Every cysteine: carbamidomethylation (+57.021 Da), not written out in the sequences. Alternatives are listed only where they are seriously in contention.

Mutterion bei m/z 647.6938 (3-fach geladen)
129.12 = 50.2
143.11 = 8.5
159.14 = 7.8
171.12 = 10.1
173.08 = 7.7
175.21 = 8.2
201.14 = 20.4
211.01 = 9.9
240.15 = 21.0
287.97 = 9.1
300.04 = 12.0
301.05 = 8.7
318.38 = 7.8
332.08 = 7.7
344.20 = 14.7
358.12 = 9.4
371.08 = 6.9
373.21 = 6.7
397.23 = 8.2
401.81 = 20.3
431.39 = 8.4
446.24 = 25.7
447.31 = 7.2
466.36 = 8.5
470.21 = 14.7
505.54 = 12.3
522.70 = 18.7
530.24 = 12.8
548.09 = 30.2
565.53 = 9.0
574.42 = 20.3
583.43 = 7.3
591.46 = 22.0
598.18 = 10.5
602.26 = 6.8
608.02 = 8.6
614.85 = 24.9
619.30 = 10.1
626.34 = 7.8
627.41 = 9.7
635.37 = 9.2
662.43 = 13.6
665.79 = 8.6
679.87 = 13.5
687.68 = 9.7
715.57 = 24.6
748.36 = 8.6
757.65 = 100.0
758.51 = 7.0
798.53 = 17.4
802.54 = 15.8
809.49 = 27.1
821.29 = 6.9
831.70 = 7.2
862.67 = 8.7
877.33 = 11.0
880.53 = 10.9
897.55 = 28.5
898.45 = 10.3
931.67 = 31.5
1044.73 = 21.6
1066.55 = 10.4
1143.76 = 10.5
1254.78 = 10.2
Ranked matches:
1) VAEKPSDAVIEDIKASLR | high, 99%
Modified residues: none
Chemical formula: C84H145N23O29
Intensity explained: 49%
Bonds covered: 14 of 17
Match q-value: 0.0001
From protein: ATP synthase subunit delta (atpH, A9W2R4)
Residues: 123-140
Organism: Methylorubrum extorquens
Residues whose order the peaks leave open: P5-S6, A15-L17
Identified fragments:
143.11	a2
171.12	b2
175.21	y1
287.97	y5++ or y2
300.04	b3
401.81	y7++
446.24	y4
447.31	y4 isotope
466.36	y8++
548.09	y15+++
574.42	y5
608.02	y11++
614.85	y17+++
665.79	y12++
687.68	y6
748.36	b14++ or y14-H2O++
757.65	y14++
798.53	b8
802.54	y7
897.55	b9
898.45	b9 isotope
931.67	y8
1044.73	y9
1143.76	y10
1254.78	b12

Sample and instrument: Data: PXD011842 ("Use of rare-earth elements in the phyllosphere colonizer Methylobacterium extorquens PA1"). Sample organism: Methylorubrum extorquens PA1. The study examines how rare-earth elements such as La3+ regulate methanol dehydrogenases and other proteins in the phyllosphere bacterium Methylobacterium extorquens PA1. Proteomes of bacteria recovered from Arabidopsis thaliana leaves (in planta) were compared with those of bacteria grown on plates, and La3+-regulated proteins were identified in defined media. Cells lysed in 8 M urea by sonication, reduced with TCEP, alkylated with iodoacetamide, trypsin-digested, C18-desalted; nanoLC on a 50 cm EASY-Spray C18 column, Orbitrap Fusion DDA top-speed with HCD and ion-trap MS2. Sample details: strain: PA1; material: bacterial cells. Cleaved with trypsin. Setup: Orbitrap Fusion, HCD. Fragments were measured at unit resolution, so match them within 0.5 m/z.